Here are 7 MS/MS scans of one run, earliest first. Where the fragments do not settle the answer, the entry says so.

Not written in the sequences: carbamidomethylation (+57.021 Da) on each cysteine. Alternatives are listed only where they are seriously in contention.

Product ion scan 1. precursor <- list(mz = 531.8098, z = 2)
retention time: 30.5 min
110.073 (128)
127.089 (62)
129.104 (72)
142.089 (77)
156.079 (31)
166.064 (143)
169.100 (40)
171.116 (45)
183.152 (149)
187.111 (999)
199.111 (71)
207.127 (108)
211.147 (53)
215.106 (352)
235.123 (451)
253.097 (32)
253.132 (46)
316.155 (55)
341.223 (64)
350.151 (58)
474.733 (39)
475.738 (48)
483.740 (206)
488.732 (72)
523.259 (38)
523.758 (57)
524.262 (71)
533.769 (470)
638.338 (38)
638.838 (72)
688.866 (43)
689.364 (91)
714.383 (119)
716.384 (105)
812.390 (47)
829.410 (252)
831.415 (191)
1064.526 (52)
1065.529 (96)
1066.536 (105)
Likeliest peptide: KALQMGSISK (0.60)
Assigned peaks:
110.073 (128) (unassigned)
127.089 (62) (unassigned)
129.104 (72) (unassigned)
142.089 (77) (unassigned)
156.079 (31) (unassigned)
166.064 (143) (unassigned)
169.100 (40) (unassigned)
171.116 (45) (unassigned)
183.152 (149) (unassigned)
187.111 (999) (unassigned)
199.111 (71) (unassigned)
207.127 (108) (unassigned)
211.147 (53) (unassigned)
215.106 (352) (unassigned)
235.123 (451) (unassigned)
253.097 (32) (unassigned)
253.132 (46) (unassigned)
316.155 (55) (unassigned)
341.223 (64) (unassigned)
350.151 (58) (unassigned)
474.733 (39) (unassigned)
475.738 (48) (unassigned)
483.740 (206) (unassigned)
488.732 (72) (unassigned)
523.259 (38) (unassigned)
523.758 (57) (unassigned)
524.262 (71) (unassigned)
533.769 (470) (unassigned)
638.338 (38) (unassigned)
638.838 (72) (unassigned)
688.866 (43) (unassigned)
689.364 (91) (unassigned)
714.383 (119) (unassigned)
716.384 (105) (b7)
812.390 (47) (unassigned)
829.410 (252) (unassigned)
831.415 (191) (unassigned)
1064.526 (52) (unassigned)
1065.529 (96) (unassigned)
1066.536 (105) (unassigned)

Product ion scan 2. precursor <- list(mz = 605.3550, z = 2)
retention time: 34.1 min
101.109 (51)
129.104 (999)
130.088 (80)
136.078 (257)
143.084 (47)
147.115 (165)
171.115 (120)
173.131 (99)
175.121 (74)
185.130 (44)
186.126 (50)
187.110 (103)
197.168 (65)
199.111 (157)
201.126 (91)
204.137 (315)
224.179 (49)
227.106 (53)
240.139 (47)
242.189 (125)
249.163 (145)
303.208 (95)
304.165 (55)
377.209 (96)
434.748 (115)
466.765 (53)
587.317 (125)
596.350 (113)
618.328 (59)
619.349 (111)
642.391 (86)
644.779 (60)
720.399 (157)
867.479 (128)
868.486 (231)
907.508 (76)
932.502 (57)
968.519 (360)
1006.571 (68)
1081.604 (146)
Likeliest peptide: KLTFTGSTAVGK (0.99)
Chemical formula: C54H92N14O17; Theoretical neutral mass: 1208.6765 Da; Bond coverage: 7 of 11; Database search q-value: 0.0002
Assigned peaks:
101.109 (51) (a1)
129.104 (999) (y1-H2O)
130.088 (80) (y1-NH3)
136.078 (257) (unassigned)
143.084 (47) (unassigned)
147.115 (165) (y1)
171.115 (120) (unassigned)
173.131 (99) (unassigned)
175.121 (74) (unassigned)
185.130 (44) (unassigned)
186.126 (50) (y2-H2O)
187.110 (103) (y2-NH3)
197.168 (65) (unassigned)
199.111 (157) (unassigned)
201.126 (91) (unassigned)
204.137 (315) (y2)
224.179 (49) (b2-H2O)
227.106 (53) (unassigned)
240.139 (47) (unassigned)
242.189 (125) (b2)
249.163 (145) (unassigned)
303.208 (95) (y3)
304.165 (55) (unassigned)
377.209 (96) (unassigned)
434.748 (115) (unassigned)
466.765 (53) (unassigned)
587.317 (125) (unassigned)
596.350 (113) (parent-H2O²⁺)
618.328 (59) (unassigned)
619.349 (111) (y7)
642.391 (86) (unassigned)
644.779 (60) (unassigned)
720.399 (157) (y8)
867.479 (128) (unassigned)
868.486 (231) (unassigned)
907.508 (76) (b9)
932.502 (57) (unassigned)
968.519 (360) (y10)
1006.571 (68) (b10)
1081.604 (146) (y11)

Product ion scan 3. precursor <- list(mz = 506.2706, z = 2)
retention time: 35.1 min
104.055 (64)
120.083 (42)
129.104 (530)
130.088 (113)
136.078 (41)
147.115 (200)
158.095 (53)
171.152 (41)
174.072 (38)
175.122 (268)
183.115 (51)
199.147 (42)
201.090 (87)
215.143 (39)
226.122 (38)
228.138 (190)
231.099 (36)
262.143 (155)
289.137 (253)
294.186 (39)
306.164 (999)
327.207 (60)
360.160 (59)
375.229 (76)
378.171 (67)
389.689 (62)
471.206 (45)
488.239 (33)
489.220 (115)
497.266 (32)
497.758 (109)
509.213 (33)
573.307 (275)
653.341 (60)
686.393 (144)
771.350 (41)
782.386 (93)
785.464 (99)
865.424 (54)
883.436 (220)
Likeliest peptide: KTEFMLDK (0.99)
Chemical formula: C45H74N10O14S; Theoretical neutral mass: 1010.5107 Da; Bond coverage: 6 of 7; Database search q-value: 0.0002; Protein: Ribonuclease R (rnr, A0A1D2JW07)
Assigned peaks:
104.055 (64) (Imm-M)
120.083 (42) (Imm-F)
129.104 (530) (y1-H2O)
130.088 (113) (y1-NH3)
136.078 (41) (unassigned)
147.115 (200) (y1)
158.095 (53) (unassigned)
171.152 (41) (unassigned)
174.072 (38) (unassigned)
175.122 (268) (unassigned)
183.115 (51) (unassigned)
199.147 (42) (unassigned)
201.090 (87) (unassigned)
215.143 (39) (unassigned)
226.122 (38) (unassigned)
228.138 (190) (unassigned)
231.099 (36) (unassigned)
262.143 (155) (y2)
289.137 (253) (unassigned)
294.186 (39) (unassigned)
306.164 (999) (unassigned)
327.207 (60) (unassigned)
360.160 (59) (internal TEF-H2O)
375.229 (76) (y3)
378.171 (67) (internal TEF)
389.689 (62) (unassigned)
471.206 (45) (unassigned)
488.239 (33) (unassigned)
489.220 (115) (unassigned)
497.266 (32) (parent-H2O²⁺)
497.758 (109) (parent-NH3²⁺)
509.213 (33) (internal TEFM)
573.307 (275) (unassigned)
653.341 (60) (y5)
686.393 (144) (unassigned)
771.350 (41) (unassigned)
782.386 (93) (y6)
785.464 (99) (unassigned)
865.424 (54) (b7)
883.436 (220) (y7)
Likely co-fragmented peptide: GAVVLPNGTGK [z=2] - 228.138 = b3; 327.207 = b4; 573.307 = y6; 686.393 = y7; 785.464 = y8

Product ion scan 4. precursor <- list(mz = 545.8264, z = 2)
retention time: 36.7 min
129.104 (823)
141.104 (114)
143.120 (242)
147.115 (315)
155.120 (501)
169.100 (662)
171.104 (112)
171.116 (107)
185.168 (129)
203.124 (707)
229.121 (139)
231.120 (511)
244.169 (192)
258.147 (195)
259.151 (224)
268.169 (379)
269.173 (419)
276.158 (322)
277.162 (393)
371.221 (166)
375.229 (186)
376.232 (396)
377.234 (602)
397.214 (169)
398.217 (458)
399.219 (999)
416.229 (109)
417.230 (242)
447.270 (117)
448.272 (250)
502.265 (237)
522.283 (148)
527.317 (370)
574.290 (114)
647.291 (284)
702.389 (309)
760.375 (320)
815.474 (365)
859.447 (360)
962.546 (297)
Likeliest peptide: KFITVPTER (0.90)
Chemical formula: C50H83N13O14; Theoretical neutral mass: 1089.6182 Da; Bond coverage: 4 of 8; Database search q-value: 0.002; Protein: UvrABC system protein A (uvrA, A0A2X0SCH9)
Assigned peaks:
129.104 (823) (unassigned)
141.104 (114) (unassigned)
143.120 (242) (unassigned)
147.115 (315) (unassigned)
155.120 (501) (unassigned)
169.100 (662) (unassigned)
171.104 (112) (unassigned)
171.116 (107) (unassigned)
185.168 (129) (unassigned)
203.124 (707) (unassigned)
229.121 (139) (unassigned)
231.120 (511) (unassigned)
244.169 (192) (unassigned)
258.147 (195) (unassigned)
259.151 (224) (unassigned)
268.169 (379) (unassigned)
269.173 (419) (unassigned)
276.158 (322) (unassigned)
277.162 (393) (unassigned)
371.221 (166) (unassigned)
375.229 (186) (unassigned)
376.232 (396) (unassigned)
377.234 (602) (unassigned)
397.214 (169) (unassigned)
398.217 (458) (unassigned)
399.219 (999) (unassigned)
416.229 (109) (unassigned)
417.230 (242) (unassigned)
447.270 (117) (unassigned)
448.272 (250) (unassigned)
502.265 (237) (y4)
522.283 (148) (unassigned)
527.317 (370) (unassigned)
574.290 (114) (unassigned)
647.291 (284) (unassigned)
702.389 (309) (y6)
760.375 (320) (unassigned)
815.474 (365) (y7)
859.447 (360) (unassigned)
962.546 (297) (y8)

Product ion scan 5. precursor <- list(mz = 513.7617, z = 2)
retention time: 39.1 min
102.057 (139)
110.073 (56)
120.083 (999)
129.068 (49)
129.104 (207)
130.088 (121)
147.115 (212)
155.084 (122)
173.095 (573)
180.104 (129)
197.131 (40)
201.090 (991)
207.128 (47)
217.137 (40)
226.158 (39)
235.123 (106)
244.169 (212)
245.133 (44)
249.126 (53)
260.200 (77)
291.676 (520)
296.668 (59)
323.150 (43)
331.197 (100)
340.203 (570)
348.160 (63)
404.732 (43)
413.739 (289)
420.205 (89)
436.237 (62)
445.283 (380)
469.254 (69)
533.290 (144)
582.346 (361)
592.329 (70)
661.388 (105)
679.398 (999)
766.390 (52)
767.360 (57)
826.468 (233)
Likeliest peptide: LMEM(ox)YVPK (0.85) / LM(ox)EMYVPK (0.05)
The site of the modification is ambiguous.
Chemical formula: C46H75N9O13S2; Theoretical neutral mass: 1025.4926 Da; Bond coverage: 3 of 7; Protein: Ribosome-binding ATPase YchF (engD, A0A1D2KFK5)
Assigned peaks, assuming the first:
102.057 (139) (unassigned)
110.073 (56) (unassigned)
120.083 (999) (unassigned)
129.068 (49) (unassigned)
129.104 (207) (unassigned)
130.088 (121) (y1-NH3)
147.115 (212) (y1)
155.084 (122) (unassigned)
173.095 (573) (unassigned)
180.104 (129) (unassigned)
197.131 (40) (unassigned)
201.090 (991) (unassigned)
207.128 (47) (unassigned)
217.137 (40) (a2)
226.158 (39) (unassigned)
235.123 (106) (unassigned)
244.169 (212) (y2)
245.133 (44) (b2)
249.126 (53) (unassigned)
260.200 (77) (unassigned)
291.676 (520) (unassigned)
296.668 (59) (unassigned)
323.150 (43) (unassigned)
331.197 (100) (unassigned)
340.203 (570) (unassigned)
348.160 (63) (unassigned)
404.732 (43) (unassigned)
413.739 (289) (unassigned)
420.205 (89) (unassigned)
436.237 (62) (unassigned)
445.283 (380) (unassigned)
469.254 (69) (unassigned)
533.290 (144) (unassigned)
582.346 (361) (unassigned)
592.329 (70) (unassigned)
661.388 (105) (unassigned)
679.398 (999) (unassigned)
766.390 (52) (unassigned)
767.360 (57) (unassigned)
826.468 (233) (unassigned)

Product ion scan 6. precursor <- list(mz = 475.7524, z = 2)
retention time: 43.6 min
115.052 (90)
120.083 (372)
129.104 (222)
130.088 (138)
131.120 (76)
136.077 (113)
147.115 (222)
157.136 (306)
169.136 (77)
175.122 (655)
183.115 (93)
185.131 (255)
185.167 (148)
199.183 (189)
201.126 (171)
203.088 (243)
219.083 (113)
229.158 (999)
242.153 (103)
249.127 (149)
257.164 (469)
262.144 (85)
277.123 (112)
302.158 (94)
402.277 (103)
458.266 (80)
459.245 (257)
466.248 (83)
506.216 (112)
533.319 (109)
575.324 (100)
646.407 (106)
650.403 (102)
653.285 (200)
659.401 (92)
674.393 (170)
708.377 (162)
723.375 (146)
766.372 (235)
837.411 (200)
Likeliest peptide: IAIFDEDK (0.99)
Chemical formula: C43H67N9O15; Theoretical neutral mass: 949.4757 Da; Bond coverage: 6 of 7; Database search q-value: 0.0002; Protein: Probable butyrate kinase (buk, A0A2X0QIZ3)
Assigned peaks:
115.052 (90) (unassigned)
120.083 (372) (Imm-F)
129.104 (222) (y1-H2O)
130.088 (138) (y1-NH3)
131.120 (76) (unassigned)
136.077 (113) (unassigned)
147.115 (222) (y1)
157.136 (306) (a2)
169.136 (77) (unassigned)
175.122 (655) (unassigned)
183.115 (93) (unassigned)
185.131 (255) (b2)
185.167 (148) (unassigned)
199.183 (189) (unassigned)
201.126 (171) (unassigned)
203.088 (243) (unassigned)
219.083 (113) (unassigned)
229.158 (999) (unassigned)
242.153 (103) (unassigned)
249.127 (149) (unassigned)
257.164 (469) (unassigned)
262.144 (85) (y2)
277.123 (112) (unassigned)
302.158 (94) (unassigned)
402.277 (103) (unassigned)
458.266 (80) (unassigned)
459.245 (257) (unassigned)
466.248 (83) (unassigned)
506.216 (112) (y4)
533.319 (109) (unassigned)
575.324 (100) (unassigned)
646.407 (106) (unassigned)
650.403 (102) (unassigned)
653.285 (200) (y5)
659.401 (92) (unassigned)
674.393 (170) (unassigned)
708.377 (162) (unassigned)
723.375 (146) (unassigned)
766.372 (235) (y6)
837.411 (200) (y7)

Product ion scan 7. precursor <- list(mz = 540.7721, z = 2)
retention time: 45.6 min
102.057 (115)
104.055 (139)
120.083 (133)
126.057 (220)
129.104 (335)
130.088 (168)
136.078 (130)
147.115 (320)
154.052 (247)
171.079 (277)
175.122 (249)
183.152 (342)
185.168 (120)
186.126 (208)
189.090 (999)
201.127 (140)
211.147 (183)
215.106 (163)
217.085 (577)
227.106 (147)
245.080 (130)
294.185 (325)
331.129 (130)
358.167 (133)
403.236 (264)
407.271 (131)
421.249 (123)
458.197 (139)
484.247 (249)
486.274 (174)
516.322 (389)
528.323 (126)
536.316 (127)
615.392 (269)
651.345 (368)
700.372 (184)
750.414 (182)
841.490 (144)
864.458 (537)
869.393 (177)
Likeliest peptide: SENVDELFK (0.99)
Chemical formula: C47H73N11O18; Theoretical neutral mass: 1079.5135 Da; Bond coverage: 7 of 8; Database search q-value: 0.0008; Protein: Anaerobic ribonucleoside-triphosphate reductase (nrdD, A0A291BWD3)
Assigned peaks:
102.057 (115) (Imm-E)
104.055 (139) (unassigned)
120.083 (133) (Imm-F)
126.057 (220) (unassigned)
129.104 (335) (y1-H2O)
130.088 (168) (y1-NH3)
136.078 (130) (unassigned)
147.115 (320) (y1)
154.052 (247) (unassigned)
171.079 (277) (unassigned)
175.122 (249) (unassigned)
183.152 (342) (unassigned)
185.168 (120) (unassigned)
186.126 (208) (unassigned)
189.090 (999) (a2)
201.127 (140) (unassigned)
211.147 (183) (unassigned)
215.106 (163) (internal VD)
217.085 (577) (b2)
227.106 (147) (unassigned)
245.080 (130) (internal DE)
294.185 (325) (y2)
331.129 (130) (b3)
358.167 (133) (internal DEL)
403.236 (264) (unassigned)
407.271 (131) (y3)
421.249 (123) (unassigned)
458.197 (139) (internal ENVD)
484.247 (249) (unassigned)
486.274 (174) (unassigned)
516.322 (389) (unassigned)
528.323 (126) (unassigned)
536.316 (127) (y4)
615.392 (269) (unassigned)
651.345 (368) (y5)
700.372 (184) (unassigned)
750.414 (182) (y6)
841.490 (144) (unassigned)
864.458 (537) (y7)
869.393 (177) (unassigned)

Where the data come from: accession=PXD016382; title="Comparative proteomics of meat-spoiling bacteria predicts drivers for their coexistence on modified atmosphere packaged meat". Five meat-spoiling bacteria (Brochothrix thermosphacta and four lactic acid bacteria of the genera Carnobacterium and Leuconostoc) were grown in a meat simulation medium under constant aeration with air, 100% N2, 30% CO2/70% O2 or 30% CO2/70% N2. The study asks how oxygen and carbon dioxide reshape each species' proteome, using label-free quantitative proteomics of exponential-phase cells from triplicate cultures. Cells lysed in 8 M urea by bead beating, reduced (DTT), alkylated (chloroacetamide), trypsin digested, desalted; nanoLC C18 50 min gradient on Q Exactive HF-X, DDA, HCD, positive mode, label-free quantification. Experimental condition: material: bacterial cells; medium: meat simulation medium; time: exponential growth phase. Proteins were proteolysed with trypsin. Mass spectrometer: Q Exactive HF-X. Fragmentation method: HCD.